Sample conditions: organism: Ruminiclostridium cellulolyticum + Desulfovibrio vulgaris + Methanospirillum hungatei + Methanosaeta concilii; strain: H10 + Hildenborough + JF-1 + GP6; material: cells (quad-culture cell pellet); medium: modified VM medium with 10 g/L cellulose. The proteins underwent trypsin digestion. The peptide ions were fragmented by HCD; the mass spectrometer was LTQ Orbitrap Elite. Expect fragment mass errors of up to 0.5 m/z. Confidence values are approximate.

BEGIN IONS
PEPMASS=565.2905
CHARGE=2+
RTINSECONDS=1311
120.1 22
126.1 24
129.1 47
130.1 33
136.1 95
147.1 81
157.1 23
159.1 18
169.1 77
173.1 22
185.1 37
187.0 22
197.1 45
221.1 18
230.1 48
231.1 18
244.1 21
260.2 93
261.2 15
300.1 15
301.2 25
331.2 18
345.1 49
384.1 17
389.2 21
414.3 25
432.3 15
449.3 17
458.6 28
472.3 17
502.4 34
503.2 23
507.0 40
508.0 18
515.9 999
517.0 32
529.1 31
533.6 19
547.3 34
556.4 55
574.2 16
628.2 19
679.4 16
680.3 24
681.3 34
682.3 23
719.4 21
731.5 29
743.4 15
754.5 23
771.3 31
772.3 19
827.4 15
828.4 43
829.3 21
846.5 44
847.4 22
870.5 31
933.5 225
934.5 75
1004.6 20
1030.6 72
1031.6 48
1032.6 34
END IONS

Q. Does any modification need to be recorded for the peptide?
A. None to report.

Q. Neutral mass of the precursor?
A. It comes to 1128.566 Da, via (m/z − 1.00728) × 2.

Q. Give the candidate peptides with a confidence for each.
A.
1. VPSDNDLEIK, 99%

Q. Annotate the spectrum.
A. 147.1 y1, 260.2 y2, 389.2 y3, 502.4 y4, 731.5 y6, 846.5 y7, 933.5 y8, 1030.6 y9, 515.9 y9++, 197.1 b2, 870.5 b8, 129.1 y1-H2O, 828.4 y7-H2O, 169.1 a2, 556.4 p-H2O++, 829.3 y7-H2O isotope, 847.4 y7 isotope, 934.5 y8 isotope, 1031.6 y9 isotope

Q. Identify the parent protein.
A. Flagellar protein FliL (Ccel_2040, B8I3P3, Ruminiclostridium cellulolyticum), residues 49 to 58.